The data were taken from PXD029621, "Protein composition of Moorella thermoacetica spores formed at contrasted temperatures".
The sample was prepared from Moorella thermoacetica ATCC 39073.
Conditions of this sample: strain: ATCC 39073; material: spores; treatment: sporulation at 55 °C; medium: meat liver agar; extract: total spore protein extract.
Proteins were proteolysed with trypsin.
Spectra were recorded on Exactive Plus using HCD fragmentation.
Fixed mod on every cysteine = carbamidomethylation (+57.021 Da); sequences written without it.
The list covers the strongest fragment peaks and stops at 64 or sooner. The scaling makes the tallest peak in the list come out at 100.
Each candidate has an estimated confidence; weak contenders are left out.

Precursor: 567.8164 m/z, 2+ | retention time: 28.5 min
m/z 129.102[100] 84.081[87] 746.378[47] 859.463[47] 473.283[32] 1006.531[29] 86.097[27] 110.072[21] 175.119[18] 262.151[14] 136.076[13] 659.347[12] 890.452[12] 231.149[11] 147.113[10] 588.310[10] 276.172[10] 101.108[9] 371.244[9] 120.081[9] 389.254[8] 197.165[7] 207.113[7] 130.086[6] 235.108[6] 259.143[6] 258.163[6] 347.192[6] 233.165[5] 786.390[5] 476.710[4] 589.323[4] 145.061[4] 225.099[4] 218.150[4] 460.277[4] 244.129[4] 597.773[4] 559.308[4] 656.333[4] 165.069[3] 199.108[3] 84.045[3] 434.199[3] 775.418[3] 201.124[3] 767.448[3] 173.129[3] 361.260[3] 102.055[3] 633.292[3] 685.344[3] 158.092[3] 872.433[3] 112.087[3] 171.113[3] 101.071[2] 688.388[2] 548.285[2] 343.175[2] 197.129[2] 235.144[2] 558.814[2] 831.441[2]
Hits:
* KFISADGGIAR, probability 50%
* KFISADGGLAR, probability 50%
Neutral mass: 1133.618 Da
Matched peaks for the leading candidate: imm K-NH3 (84.08), imm L/I (86.10), a1 (101.11), imm R-NH3 (112.09), imm F (120.08), y1-NH3 (158.09), GI internal (171.11), IS-CO internal (173.13), y1 (175.12), IS internal (201.12), b2-H2O (258.16), b2-NH3 (259.14), b2 (276.17), a3 (361.26), b3-H2O (371.24), b3 (389.25), y5 (473.28), precursor-H2O^2+ (558.81), precursor-NH3^2+ (559.31), y6 (588.31), y7 (659.35), y8 (746.38), y9 (859.46), y10 (1006.53)
Probable co-eluting peptide: SGVNSVEIAEK (2+, m/z 566.79): b2 (145.06), y1 (147.11), b3 (244.13), y3 (347.19), y4 (460.28), y5 (589.32), y6 (688.39), y7 (775.42)